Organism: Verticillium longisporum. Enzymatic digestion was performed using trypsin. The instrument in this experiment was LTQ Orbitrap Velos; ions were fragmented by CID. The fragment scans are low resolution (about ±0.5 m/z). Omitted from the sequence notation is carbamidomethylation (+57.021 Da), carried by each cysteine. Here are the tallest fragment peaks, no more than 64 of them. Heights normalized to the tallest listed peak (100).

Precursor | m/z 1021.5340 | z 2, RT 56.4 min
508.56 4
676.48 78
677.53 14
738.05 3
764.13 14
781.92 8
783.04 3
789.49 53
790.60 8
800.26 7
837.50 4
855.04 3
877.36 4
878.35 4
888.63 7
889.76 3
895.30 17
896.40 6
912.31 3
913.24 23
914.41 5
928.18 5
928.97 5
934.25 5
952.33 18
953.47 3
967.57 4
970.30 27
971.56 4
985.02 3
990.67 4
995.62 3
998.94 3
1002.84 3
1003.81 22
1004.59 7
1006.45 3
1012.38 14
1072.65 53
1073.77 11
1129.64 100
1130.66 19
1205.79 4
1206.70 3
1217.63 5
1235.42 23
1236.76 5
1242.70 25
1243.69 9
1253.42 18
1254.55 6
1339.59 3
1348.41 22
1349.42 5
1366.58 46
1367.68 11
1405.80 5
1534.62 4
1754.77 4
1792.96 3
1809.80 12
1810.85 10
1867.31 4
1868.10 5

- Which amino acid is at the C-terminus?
  R (arginine).

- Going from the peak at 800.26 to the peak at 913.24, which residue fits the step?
  The distance between the peaks is 112.98, which fits the residue mass of leucine or isoleucine (L/I), 113.08.

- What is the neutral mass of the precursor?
  M = (m/z − 1.00728) × 2 = 2041.053 Da.

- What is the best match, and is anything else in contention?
  SVFSDTYLGPSVLPAGYIR
Conf.: 0.99

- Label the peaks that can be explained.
  y(11) 1129.64, y(6) 676.48, y(7) 789.49, y(10) 1072.65, b(13) 1366.58, b(9) 970.30, y(12) 1242.70, b(12)-H2O 1235.42, b(8) 913.24, y(11) M+1 1130.66, b(12) 1253.42, b(9)-H2O 952.33, b(8)-H2O 895.30, prec-H2O^2+ 1012.38, y(6) M+1 677.53, b(13) M+1 1367.68, y(10) M+1 1073.77, y(12) M+1 1243.69, y(7) M+1 790.60, b(7) 800.26, y(8) 888.63, b(12) M+1 1254.55, b(8)-H2O M+1 896.40, b(8) M+1 914.41, y(13) 1405.80, b(15) 1534.62, b(17) 1754.77, y(8) M+1 889.76, y(16)^2+ 855.04, b(9)-H2O M+1 953.47